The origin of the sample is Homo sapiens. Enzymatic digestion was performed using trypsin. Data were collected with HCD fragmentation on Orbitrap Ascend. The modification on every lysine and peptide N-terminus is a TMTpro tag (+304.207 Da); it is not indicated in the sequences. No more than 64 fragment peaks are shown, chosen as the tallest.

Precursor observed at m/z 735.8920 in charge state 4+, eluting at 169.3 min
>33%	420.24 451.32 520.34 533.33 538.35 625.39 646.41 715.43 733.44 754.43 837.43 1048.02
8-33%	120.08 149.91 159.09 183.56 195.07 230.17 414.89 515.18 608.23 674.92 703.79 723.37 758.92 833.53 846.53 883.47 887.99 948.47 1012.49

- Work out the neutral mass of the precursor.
  2939.539 Da = 4 × (m/z − 1.00728).

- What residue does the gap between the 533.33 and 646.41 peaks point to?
  Spacing 113.08 -> leucine or isoleucine (L/I), residue mass 113.08.

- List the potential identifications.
  1) DIISIAEDEDLRVHFEESSK, 99%

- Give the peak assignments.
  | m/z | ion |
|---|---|
| 120.08 | immonium F |
| 420.24 | b1 |
| 451.32 | y1 |
| 520.34 | y2-H2O |
| 533.33 | b2 |
| 538.35 | y2 |
| 625.39 | y3 |
| 646.41 | b3 |
| 715.43 | b4-H2O |
| 733.44 | b4 |
| 754.43 | y4 |
| 846.53 | b5 |
| 883.47 | y5 |
| 1012.49 | y14++ |
| 1048.02 | y15++ |

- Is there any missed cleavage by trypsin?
  1 skipped, after R12.

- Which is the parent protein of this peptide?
  X-ray repair cross-complementing protein 6 (XRCC6, P12956), residues 219 to 238.

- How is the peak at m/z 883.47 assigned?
  The peak at m/z 883.47 is y5: the last 5 residues (EESSK), charge 1+.